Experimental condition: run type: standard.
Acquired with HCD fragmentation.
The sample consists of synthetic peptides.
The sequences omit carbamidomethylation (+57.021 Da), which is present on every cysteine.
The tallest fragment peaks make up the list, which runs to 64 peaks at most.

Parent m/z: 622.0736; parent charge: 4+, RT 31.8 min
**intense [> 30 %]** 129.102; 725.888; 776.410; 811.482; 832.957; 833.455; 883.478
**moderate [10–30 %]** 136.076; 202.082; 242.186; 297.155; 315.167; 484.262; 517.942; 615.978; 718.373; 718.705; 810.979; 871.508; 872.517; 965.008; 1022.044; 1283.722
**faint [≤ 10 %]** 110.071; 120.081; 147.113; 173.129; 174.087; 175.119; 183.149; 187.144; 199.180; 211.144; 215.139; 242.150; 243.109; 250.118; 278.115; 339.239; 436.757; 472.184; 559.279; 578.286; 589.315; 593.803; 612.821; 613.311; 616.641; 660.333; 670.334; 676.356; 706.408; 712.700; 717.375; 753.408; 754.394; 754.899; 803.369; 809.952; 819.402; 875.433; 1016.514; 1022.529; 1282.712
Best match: NSLQNYTITPNSHFHVLTRSR (probable, 90%)
Mods: none; Bonds covered: 8 of 20
Ion assignments:
- y12++, 725.888
- y13++, 776.410
- y14++ isotope, 833.455
- y15++, 883.478
- y14++, 832.957
- immonium Y, 136.076
- y12+++, 484.262
- y13+++, 517.942
- b3, 315.167
- b2, 202.082
- y16++, 965.008
- b3-H2O, 297.155
- a2, 174.087
- y15+++, 589.315
- internal TI-CO, 187.144
- y1, 175.119
- immonium F, 120.081
- internal NY-CO, 250.118
- internal TI, 215.139
- internal NY, 278.115
- y12-NH3++, 717.375
- internal LQ, 242.150
- internal QN, 243.109
- immonium H, 110.071
- b7-H2O, 803.369